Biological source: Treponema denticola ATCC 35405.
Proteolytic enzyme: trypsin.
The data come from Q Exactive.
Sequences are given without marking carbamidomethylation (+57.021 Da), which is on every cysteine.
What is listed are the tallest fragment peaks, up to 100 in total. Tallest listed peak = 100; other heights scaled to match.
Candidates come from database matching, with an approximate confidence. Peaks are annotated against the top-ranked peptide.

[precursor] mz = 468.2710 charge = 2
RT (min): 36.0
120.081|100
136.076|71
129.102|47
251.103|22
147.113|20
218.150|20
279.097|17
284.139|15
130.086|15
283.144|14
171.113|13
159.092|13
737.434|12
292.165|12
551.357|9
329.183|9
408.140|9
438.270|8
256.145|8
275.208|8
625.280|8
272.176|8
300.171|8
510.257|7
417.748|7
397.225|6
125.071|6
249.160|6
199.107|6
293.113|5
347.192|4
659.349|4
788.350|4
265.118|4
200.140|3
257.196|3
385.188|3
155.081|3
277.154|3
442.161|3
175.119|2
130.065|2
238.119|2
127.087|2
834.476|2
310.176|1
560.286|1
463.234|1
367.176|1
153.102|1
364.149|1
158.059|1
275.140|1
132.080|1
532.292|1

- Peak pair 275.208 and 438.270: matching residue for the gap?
  Spacing 163.062 -> tyrosine (Y), residue mass 163.063.

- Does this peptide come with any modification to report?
  No modifications to list.

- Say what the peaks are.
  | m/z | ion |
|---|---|
| 147.113 | y1 |
| 275.208 | y2 |
| 438.270 | y3 |
| 551.357 | y4 |
| 737.434 | y5 |
| 417.748 | y6++ |
| 199.107 | b2 |
| 385.188 | b3 |
| 129.102 | y1-H2O |
| 130.086 | y1-NH3 |
| 257.196 | y2-H2O |
| 367.176 | b3-H2O |
| 171.113 | a2 |
| 397.225 | internal PWL |
| 463.234 | internal WLY |
| 560.286 | internal PWLY |
| 136.076 | Y immonium |
| 159.092 | W immonium |

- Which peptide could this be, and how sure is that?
  TPWLYKK (secure)
Likely also present: FYDYEAK (2+, m/z 468.21): y2 218.150, y3 347.192, y4 510.257, y5 625.280, y6 788.350